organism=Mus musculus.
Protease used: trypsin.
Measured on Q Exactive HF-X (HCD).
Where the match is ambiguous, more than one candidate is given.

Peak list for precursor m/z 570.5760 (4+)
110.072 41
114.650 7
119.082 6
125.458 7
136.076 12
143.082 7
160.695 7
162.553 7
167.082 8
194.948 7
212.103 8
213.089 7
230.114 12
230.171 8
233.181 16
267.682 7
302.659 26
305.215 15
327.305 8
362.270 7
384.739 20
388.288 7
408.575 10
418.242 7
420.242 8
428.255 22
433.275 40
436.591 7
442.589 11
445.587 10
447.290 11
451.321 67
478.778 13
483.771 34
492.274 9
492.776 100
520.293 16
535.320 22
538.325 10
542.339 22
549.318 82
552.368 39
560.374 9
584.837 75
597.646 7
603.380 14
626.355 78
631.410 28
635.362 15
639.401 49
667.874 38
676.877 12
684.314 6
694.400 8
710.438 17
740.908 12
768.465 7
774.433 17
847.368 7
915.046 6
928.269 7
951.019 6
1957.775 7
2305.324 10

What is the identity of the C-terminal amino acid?
Residue: lysine (K).

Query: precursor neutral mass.
Computed: 2278.275 Da. Method: (m/z − 1.00728) × 4.

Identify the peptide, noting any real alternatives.
1) (tmtpro)-AALAHSEIATTQAASTK(tmtpro) | confident, 99%

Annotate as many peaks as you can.
110.072 = Imm-H | 143.082 = int AA | 212.103 = int TQ-18 | 230.114 = int TQ | 267.682 = y2-18(2+) | 305.215 = intact tag | 384.739 = b5(2+) | 428.255 = b6(2+) | 447.290 = b2 | 451.321 = y1 | 483.771 = b7-18(2+) | 492.776 = b7(2+) | 549.318 = b8(2+) | 552.368 = y2 | 560.374 = b3 | 584.837 = b9(2+) | 626.355 = b10-18(2+) | 631.410 = b4 | 635.362 = b10(2+) | 639.401 = y3 | 676.877 = b11-18(2+) | 710.438 = y4 | 740.908 = b12-18(2+) | 768.465 = b5

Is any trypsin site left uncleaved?
Zero missed sites.

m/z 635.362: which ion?
At m/z 635.362 the ion is b10(2+), which denotes the first 10 residues (AALAHSEIAT), charge 2+.

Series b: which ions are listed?
b2, b3, b4, b5, b6, b7, b8, b9 and b10.

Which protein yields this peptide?
Plectin (Plec, Q9QXS1), residues 2752 to 2768.